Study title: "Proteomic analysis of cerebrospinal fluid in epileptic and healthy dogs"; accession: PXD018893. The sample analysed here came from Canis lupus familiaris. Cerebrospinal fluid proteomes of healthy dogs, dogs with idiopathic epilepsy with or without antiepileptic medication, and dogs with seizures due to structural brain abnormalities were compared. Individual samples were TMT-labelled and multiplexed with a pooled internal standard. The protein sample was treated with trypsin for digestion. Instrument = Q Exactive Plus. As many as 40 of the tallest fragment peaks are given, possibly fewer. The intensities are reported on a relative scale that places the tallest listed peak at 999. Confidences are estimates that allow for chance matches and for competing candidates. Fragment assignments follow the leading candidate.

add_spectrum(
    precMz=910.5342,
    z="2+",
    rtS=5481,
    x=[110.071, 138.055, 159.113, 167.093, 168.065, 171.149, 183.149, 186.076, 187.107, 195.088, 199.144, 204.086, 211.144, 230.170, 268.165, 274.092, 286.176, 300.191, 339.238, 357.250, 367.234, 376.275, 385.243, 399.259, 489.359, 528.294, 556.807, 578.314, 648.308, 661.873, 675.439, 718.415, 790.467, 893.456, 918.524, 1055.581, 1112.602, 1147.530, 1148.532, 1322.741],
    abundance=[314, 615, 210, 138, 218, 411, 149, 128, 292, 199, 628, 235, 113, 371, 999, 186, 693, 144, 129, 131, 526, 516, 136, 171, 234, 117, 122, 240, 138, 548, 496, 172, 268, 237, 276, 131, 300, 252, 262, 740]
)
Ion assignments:
ion	m/z
y(1)	376.275
y(2)	489.359
y(3)	675.439
y(4)	790.467
y(5)	918.524
y(6)	1055.581
y(7)	1112.602
y(7)(2+)	556.807
y(9)	1322.741
y(9)(2+)	661.873
y(10)(2+)	718.415
b(2)	199.144
b(3)	286.176
b(4)	385.243
b(3)-18	268.165
b(4)-18	367.234
a(2)	171.149
a(4)	357.250
internal VS-28	159.113
internal GH-28	167.093
internal LP-28	183.149
internal VS	187.107
internal GH	195.088
internal LP	211.144
internal SVL	300.191
internal VSVL	399.259
internal PIGHQD	648.308
imm. H	110.071
tag ion	230.170
Peptide matches: {"VVSVLPIGHQDWLK(+229.16)": 0.99}
Mods: a TMT 6/10/11-plex tag on K14
Chemical formula: C83[13C]4H139N20[15N]O21
Theoretical neutral mass: 1819.0559 Da
Explained intensity: 79%
Backbone bonds with an ion: 11 of 13
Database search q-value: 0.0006
Measured neutral mass: 1819.054 Da
Residues the ladder does not order: P6-I7